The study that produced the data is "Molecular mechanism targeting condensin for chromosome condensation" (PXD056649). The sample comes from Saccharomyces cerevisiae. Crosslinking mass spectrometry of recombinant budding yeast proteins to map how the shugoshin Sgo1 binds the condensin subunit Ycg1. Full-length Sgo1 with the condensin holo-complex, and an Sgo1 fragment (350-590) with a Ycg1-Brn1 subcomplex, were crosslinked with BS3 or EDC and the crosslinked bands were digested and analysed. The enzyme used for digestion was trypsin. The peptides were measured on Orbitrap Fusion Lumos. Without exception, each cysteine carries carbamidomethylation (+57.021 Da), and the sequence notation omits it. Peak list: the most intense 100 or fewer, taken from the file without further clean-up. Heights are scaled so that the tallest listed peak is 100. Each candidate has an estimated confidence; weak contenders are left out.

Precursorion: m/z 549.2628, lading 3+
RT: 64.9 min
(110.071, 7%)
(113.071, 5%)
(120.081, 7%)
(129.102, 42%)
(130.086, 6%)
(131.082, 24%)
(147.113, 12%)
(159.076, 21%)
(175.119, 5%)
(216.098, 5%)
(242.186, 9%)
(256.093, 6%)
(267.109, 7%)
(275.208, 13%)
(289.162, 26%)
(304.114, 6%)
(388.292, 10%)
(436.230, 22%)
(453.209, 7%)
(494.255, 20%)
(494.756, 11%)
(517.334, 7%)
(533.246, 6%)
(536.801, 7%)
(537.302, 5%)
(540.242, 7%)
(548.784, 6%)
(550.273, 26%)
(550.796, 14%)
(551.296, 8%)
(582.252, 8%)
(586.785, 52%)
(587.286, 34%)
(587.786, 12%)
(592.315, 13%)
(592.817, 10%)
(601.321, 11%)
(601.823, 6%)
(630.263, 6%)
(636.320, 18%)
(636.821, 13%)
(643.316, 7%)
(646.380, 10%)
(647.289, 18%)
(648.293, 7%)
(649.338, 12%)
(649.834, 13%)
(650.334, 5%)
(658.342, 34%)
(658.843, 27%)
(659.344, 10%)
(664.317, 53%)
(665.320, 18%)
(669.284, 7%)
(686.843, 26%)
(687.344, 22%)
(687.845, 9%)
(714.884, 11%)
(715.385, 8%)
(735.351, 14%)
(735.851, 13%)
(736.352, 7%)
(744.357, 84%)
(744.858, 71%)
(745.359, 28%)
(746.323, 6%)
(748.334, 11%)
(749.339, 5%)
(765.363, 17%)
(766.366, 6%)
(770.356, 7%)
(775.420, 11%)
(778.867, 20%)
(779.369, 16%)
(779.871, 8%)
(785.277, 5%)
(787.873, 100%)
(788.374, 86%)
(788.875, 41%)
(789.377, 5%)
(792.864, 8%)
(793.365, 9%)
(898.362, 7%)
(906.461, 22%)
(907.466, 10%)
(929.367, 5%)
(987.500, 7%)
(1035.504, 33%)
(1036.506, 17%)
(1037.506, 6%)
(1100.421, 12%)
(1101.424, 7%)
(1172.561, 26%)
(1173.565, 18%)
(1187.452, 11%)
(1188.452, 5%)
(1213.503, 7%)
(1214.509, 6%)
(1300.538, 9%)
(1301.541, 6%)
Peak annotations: 147.113 y1 | 275.208 y2 | 388.292 y3 | 517.334 y4 | 646.380 y5 | 775.420 y6 | 906.461 y7 | 1035.504 y8 | 1172.561 y9 | 586.785 y9^2 | 636.320 y10^2 | 686.843 y11^2 | 744.357 y12^2 | 787.873 y13^2 | 159.076 b2 | 129.102 y1-H2O | 130.086 y1-NH3 | 735.351 y12-H2O^2 | 778.867 y13-H2O^2 | 256.093 b3-H2O | 131.082 a2 | 242.186 internal LK | 267.109 internal HE | 304.114 internal SDT | 453.209 internal DTVH | 110.071 imm H | 587.286 y9^2+i | 587.786 y9^2+2i | 636.821 y10^2+i | 687.344 y11^2+i | 687.845 y11^2+2i | 735.851 y12-H2O^2+i | 736.352 y12-H2O^2+2i | 744.858 y12^2+i | 745.359 y12^2+2i | 779.369 y13-H2O^2+i | 779.871 y13-H2O^2+2i | 788.374 y13^2+i | 788.875 y13^2+2i | 789.377 y13^2+3i | 907.466 y7+i | 1036.506 y8+i | 1037.506 y8+2i | 1173.565 y9+i
Candidate: ASDTVHEMEEELKK, 99%
PTMs: none | Calculated monoisotopic mass: 1644.7665 Da | Backbone bonds with an ion: 13 of 13 | Source protein: Structural maintenance of chromosomes protein 4 (SMC4, Q12267) | Residues: 868-881 | Cleavage: one end was not made by the enzyme | Order not shown by the fragments: none